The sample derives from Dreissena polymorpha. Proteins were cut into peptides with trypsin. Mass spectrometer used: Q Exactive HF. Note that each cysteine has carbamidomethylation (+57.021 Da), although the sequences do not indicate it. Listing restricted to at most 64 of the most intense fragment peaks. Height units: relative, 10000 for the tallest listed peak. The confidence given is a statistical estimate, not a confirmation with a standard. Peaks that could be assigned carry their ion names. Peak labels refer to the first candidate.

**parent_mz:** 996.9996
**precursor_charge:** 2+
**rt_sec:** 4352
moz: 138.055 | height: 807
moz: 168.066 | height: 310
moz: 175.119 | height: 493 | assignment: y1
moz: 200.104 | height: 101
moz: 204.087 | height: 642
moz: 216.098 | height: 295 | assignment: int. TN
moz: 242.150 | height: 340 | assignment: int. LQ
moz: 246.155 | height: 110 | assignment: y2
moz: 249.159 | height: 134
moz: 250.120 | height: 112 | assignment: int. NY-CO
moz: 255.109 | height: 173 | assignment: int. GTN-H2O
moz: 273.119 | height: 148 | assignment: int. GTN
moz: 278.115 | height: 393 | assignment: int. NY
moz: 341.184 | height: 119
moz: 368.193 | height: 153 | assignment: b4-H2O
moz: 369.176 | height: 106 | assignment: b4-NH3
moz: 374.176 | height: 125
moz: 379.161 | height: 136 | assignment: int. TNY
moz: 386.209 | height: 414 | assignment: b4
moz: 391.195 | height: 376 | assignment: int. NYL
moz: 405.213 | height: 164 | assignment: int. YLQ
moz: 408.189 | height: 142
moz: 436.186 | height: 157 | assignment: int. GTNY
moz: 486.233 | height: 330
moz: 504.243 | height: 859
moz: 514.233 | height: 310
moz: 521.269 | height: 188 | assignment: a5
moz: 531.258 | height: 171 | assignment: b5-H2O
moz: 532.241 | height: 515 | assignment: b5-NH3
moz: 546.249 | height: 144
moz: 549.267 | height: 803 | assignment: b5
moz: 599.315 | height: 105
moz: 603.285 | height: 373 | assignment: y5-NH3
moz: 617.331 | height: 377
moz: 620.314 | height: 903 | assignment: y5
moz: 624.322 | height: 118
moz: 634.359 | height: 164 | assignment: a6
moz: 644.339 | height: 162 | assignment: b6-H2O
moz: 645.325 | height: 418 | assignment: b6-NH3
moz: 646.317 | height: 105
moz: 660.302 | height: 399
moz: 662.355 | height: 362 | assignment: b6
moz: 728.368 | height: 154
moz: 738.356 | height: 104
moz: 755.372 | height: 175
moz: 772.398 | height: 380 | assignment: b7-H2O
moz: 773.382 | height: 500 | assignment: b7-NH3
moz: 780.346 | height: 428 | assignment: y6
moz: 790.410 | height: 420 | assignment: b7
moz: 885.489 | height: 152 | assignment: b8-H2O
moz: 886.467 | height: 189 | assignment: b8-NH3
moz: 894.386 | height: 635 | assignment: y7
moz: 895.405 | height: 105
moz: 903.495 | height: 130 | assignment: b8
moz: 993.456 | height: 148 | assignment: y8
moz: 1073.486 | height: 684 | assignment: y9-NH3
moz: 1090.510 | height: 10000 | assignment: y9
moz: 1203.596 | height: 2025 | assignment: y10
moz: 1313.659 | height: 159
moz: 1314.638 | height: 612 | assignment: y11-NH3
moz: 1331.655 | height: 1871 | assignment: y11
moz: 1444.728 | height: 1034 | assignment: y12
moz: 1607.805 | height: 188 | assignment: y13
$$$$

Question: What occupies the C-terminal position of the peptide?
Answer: Residue: arginine (R).

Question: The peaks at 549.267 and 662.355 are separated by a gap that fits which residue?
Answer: A residue mass of 113.084, that of leucine or isoleucine (L/I), matches the observed gap of 113.088.

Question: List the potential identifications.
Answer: LGTNYLQIPVNCPYNAR
Confidence in the match: near certain